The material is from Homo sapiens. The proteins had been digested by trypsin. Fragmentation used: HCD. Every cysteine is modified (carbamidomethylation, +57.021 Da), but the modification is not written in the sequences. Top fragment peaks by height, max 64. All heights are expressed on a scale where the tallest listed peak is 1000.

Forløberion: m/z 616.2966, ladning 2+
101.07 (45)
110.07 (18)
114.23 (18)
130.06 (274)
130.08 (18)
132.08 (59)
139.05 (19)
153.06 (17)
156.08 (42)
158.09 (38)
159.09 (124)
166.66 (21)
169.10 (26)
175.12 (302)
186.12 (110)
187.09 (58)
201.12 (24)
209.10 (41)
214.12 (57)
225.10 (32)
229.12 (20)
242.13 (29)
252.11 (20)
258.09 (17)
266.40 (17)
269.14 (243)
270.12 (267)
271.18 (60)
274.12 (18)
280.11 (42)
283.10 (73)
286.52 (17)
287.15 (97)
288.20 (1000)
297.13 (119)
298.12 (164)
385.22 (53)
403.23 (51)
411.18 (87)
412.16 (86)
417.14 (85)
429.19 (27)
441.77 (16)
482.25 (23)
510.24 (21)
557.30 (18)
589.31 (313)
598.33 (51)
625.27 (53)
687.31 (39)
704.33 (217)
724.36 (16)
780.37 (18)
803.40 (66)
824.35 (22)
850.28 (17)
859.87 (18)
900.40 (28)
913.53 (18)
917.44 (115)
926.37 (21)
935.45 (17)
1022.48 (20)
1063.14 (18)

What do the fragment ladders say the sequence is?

Since the precursor at m/z 616.2966 has charge 2+, its neutral mass is 1230.579 Da.

y-ion series, C-terminus onward, starting at 19.018 (water plus a proton):
y1 175.12: +156.10 = R
y2 288.20: +113.08 = L/I
y3 403.23: +115.03 = D
y4 589.31: +186.08 = W
y5 704.33: +115.02 = a gap consistent with D
y6 803.40: +99.07 = V
y7 917.44: +114.04 = N
Final y -> MH+: 314.15 = a gap that could be Q + W

Result: [314.15 Da]NV[115.02 Da]WDLR, incomplete where a mass is shown. I and L are not distinguished.

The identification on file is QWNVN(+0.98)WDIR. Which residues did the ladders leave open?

314.15 = QW (calculated 314.138)
115.02 = N(+0.98) (calculated 115.027)
The peptide's calculated mass is 1230.578 Da.

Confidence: 0.99
Matched peaks:
| m/z | ion |
|---|---|
| 101.07 | a1 |
| 158.09 | y1-NH3 |
| 159.09 | Imm-W |
| 175.12 | y1 |
| 186.12 | int NV-CO |
| 201.12 | int DI-CO |
| 214.12 | int NV |
| 229.12 | int DI |
| 271.18 | y2-NH3 |
| 287.15 | a2 |
| 288.20 | y2 |
| 297.13 | b2-H2O |
| 298.12 | b2-NH3 |
| 385.22 | y3-H2O |
| 403.23 | y3 |
| 411.18 | b3-H2O |
| 412.16 | b3-NH3 |
| 417.14 | int N(+0.98)WD |
| 429.19 | b3 |
| 510.24 | b4-H2O |
| 589.31 | y4 |
| 625.27 | b5-H2O |
| 687.31 | y5-NH3 |
| 704.33 | y5 |
| 803.40 | y6 |
| 917.44 | y7 |
| 926.37 | b7-H2O |